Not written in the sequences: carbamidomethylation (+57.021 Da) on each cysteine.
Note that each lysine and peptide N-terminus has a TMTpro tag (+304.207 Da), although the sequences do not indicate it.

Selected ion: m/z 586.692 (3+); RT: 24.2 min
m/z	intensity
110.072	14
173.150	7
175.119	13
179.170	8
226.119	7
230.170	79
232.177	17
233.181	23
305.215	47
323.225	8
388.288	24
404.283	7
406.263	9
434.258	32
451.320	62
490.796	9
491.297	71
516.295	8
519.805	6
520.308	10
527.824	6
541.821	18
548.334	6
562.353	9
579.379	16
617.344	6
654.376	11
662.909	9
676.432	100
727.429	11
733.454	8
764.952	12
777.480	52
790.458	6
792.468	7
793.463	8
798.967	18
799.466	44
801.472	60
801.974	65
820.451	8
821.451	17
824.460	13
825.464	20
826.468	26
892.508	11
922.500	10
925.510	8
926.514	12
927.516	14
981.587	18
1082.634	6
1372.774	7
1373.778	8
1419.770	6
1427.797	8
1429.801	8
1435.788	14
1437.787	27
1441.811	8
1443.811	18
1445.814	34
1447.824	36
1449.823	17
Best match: EKDTPQK (99%)
Modified residues: only the fixed ones | Theoretical neutral mass: 1757.0505 Da | Matched intensity: 37% | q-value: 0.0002 | Neutral mass: 1757.054 Da | Residues the ladder does not order: none
Peak assignments: 305.215 [whole tag] | 406.263 [a1] | 434.258 [b1] | 451.320 [y1] | 491.297 [b3 2+] | 541.821 [b4 2+] | 562.353 [y2-NH3] | 579.379 [y2] | 654.376 [b6 2+] | 662.909 [y6 2+] | 676.432 [y3] | 777.480 [y4] | 892.508 [y5] | 981.587 [b3] | 1082.634 [b4]

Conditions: Recorded for this sample: organism: Homo sapiens; influenza A virus; strain: A549; material: cells; fraction: F14. The protease here was trypsin. Fragmentation: HCD.